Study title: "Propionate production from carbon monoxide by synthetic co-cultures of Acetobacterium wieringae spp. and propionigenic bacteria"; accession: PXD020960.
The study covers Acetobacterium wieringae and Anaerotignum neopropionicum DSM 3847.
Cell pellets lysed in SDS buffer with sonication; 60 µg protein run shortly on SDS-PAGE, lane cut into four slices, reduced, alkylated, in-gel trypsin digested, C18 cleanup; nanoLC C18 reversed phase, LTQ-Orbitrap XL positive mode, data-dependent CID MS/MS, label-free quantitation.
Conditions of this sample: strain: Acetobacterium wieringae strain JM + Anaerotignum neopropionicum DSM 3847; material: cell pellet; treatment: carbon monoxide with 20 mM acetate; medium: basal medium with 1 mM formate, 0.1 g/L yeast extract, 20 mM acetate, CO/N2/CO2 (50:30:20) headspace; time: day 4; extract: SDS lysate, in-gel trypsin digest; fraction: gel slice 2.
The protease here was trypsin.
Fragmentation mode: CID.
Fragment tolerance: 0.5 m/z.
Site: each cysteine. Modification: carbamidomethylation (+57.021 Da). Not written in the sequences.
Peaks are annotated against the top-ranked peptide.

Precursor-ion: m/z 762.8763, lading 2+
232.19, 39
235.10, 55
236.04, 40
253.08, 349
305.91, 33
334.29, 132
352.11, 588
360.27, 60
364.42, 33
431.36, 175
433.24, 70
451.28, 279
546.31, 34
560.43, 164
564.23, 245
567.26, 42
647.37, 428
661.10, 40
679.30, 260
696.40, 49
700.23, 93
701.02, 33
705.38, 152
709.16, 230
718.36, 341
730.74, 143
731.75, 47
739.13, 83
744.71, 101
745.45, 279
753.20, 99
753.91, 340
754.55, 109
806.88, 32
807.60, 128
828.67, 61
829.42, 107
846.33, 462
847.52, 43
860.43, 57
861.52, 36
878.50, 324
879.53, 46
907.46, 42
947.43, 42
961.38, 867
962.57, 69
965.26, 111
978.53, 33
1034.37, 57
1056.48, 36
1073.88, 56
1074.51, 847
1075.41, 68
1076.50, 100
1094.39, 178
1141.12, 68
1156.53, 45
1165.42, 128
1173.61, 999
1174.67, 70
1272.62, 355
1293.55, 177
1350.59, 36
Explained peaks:
1173.61,y11
961.38,y9
1074.51,y10
352.11,b3
846.33,y8
647.37,y6
1272.62,y12
253.08,b2
718.36,y7
753.91,parent-H2O^2
878.50,b8
451.28,b4
679.30,b6
564.23,b5
1094.39,b10
1293.55,b12
431.36,y4
560.43,y5
705.38,y13^2
334.29,b3-H2O
1165.42,b11
807.60,b7
965.26,b9
829.42,y8-NH3
1076.50,b10-H2O
700.23,y7-H2O
433.24,b4-H2O
1174.67,y11 M+1
962.57,y9 M+1
1075.41,y10 M+1
360.27,y3
860.43,b8-H2O
235.10,b2-H2O
879.53,b8 M+1
1156.53,y11-NH3
847.52,y8 M+1
947.43,b9-H2O
232.19,y2
1350.59,b13
1056.48,y10-H2O
546.31,b5-H2O
Proposed peptide: DHVVLDQASEAQGR
Posterior probability: 99%
Modifications: none; Monoisotopic mass: 1523.7328 Da; Precursor mass error: +3.4 ppm; Intensity explained: 84%; Bonds covered: 13 of 13; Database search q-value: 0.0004; Neutral mass: 1523.738 Da